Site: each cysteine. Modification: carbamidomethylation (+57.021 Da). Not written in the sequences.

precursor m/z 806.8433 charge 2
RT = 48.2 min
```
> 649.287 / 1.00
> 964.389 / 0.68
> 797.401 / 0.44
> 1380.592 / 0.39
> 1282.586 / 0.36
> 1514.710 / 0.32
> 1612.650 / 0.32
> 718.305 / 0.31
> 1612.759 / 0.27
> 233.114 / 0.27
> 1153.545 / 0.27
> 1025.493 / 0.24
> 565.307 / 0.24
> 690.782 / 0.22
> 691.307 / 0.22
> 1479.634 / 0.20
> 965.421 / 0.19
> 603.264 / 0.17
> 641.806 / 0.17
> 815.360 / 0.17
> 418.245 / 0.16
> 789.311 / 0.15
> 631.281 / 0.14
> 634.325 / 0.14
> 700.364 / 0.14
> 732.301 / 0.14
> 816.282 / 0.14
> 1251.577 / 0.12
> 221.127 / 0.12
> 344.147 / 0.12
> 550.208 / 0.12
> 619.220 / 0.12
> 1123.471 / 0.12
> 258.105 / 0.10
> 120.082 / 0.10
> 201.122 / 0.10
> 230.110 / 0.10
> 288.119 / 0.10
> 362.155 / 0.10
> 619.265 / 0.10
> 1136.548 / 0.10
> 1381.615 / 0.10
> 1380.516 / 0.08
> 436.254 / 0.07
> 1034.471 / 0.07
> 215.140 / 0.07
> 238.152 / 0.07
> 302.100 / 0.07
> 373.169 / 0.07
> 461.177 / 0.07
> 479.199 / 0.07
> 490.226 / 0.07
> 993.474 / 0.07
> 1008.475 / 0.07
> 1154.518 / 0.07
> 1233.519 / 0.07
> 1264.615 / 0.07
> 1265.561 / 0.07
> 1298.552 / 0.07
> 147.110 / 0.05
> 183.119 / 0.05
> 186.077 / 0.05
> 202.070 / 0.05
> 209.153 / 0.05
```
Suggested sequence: FTDADVS(+79.97)PPLQEVD
P(correct): 0.99
Modifications: phosphorylation on S7
Formula: C67H102N15O29P
Share of listed intensity explained: 55%
Measured neutral mass: 1611.672 Da
Order not shown by the fragments: F1-D5, P9-L10
Peak identities: 120.082 = immonium F; 221.127 = a2; 233.114 = y2; 288.119 = int TDA; 302.100 = int DAD; 344.147 = y3-H2O; 362.155 = y3; 436.254 = int PPLQ; 461.177 = int VS(+79.97)PP; 550.208 = b5; 631.281 = b6-H2O; 649.287 = b6; 700.364 = y6; 718.305 = b7-H3PO4; 797.401 = y7; 815.360 = b8-H3PO4; 816.282 = b7; 964.389 = y8; 1025.493 = b10-H3PO4; 1123.471 = b10; 1153.545 = b11-H3PO4; 1233.519 = b11-H2O; 1282.586 = b12-H3PO4; 1380.592 = b12; 1479.634 = b13

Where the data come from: Experimental condition: organism: Physcomitrella patens. Proteolysis: trypsin. Spectra from TripleTOF 5600.